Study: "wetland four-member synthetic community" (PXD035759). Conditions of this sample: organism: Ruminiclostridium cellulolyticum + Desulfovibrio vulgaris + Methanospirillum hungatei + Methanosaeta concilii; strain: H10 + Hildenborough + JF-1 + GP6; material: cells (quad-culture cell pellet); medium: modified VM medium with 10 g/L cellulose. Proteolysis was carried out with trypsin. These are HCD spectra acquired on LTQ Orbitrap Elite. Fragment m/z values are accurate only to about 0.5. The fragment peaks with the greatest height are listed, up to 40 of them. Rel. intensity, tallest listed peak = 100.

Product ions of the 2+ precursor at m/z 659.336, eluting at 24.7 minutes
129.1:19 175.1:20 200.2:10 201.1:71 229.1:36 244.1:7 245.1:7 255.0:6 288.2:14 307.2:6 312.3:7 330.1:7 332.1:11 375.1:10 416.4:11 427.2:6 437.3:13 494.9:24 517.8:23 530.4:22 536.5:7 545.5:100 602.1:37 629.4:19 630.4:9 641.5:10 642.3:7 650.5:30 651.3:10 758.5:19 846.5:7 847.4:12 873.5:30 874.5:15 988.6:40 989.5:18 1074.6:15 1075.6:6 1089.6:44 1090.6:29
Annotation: [(545.5, "y9++"), (201.1, "a2+"), (1089.6, "y9+"), (988.6, "y8+"), (602.1, "y10++"), (229.1, "b2+"), (873.5, "y7+"), (650.5, "precursor-H2O++"), (1090.6, "y9+ iso1"), (494.9, "y8++"), (530.4, "y4+"), (175.1, "y1+"), (758.5, "y6+"), (629.4, "y5+"), (989.5, "y8+ iso1"), (874.5, "y7+ iso1"), (288.2, "y2+"), (437.3, "y7++"), (416.4, "y3+"), (630.4, "y5+ iso1"), (536.5, "y9-H2O++"), (312.3, "b3-H2O+"), (330.1, "b3+"), (427.2, "b4-H2O+")]
Candidates, best first:
  DLTDDEVNKIR - 99%
Formula: C54H92N16O22
Calculated mass: 1316.6572 Da
Intensity explained: 79%
Cleavages seen: 10 of 10
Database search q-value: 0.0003
Source protein: Small ribosomal subunit protein uS13 (rpsM, B8I805)
Location: 47-57
Precursor neutral mass: 1316.657 Da
Residues whose order the peaks leave open: none